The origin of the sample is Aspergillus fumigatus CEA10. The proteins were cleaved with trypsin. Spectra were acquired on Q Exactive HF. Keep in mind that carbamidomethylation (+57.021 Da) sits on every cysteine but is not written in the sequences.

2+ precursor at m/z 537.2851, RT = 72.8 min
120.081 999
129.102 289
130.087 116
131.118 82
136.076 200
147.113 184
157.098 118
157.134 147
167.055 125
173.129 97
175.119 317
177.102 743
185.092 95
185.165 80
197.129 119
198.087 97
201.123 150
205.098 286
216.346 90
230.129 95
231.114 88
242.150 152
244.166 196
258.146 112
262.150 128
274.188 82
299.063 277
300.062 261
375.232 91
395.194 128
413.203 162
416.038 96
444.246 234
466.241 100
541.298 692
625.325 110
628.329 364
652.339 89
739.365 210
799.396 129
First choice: GFIQSPPAEK, 99%
PTMs: none
Chemical formula: C49H76N12O15
Theoretical neutral mass: 1072.5553 Da
Share of listed intensity explained: 60%
Bond coverage: 5 of 9
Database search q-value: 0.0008
Protein's organism: Aspergillus fumigatus
Precursor neutral mass: 1072.556 Da
Residues the ladder does not order: G1-F2, I3-Q4, P7-E9
Peak assignments:
120.081 999 immonium F
129.102 289 y1-18
130.087 116 y1-17
131.118 82 unassigned
136.076 200 unassigned
147.113 184 y1
157.098 118 int(SP-28)
157.134 147 unassigned
167.055 125 unassigned
173.129 97 unassigned
175.119 317 unassigned
177.102 743 a2
185.092 95 int(SP)
185.165 80 unassigned
197.129 119 unassigned
198.087 97 unassigned
201.123 150 unassigned
205.098 286 b2
216.346 90 unassigned
230.129 95 unassigned
231.114 88 unassigned
242.150 152 int(IQ)
244.166 196 unassigned
258.146 112 y2-18
262.150 128 y5-18(2+)
274.188 82 unassigned
299.063 277 unassigned
300.062 261 unassigned
375.232 91 unassigned
395.194 128 int(PPAE)
413.203 162 unassigned
416.038 96 unassigned
444.246 234 y4
466.241 100 unassigned
541.298 692 y5
625.325 110 unassigned
628.329 364 y6
652.339 89 unassigned
739.365 210 y7-17
799.396 129 unassigned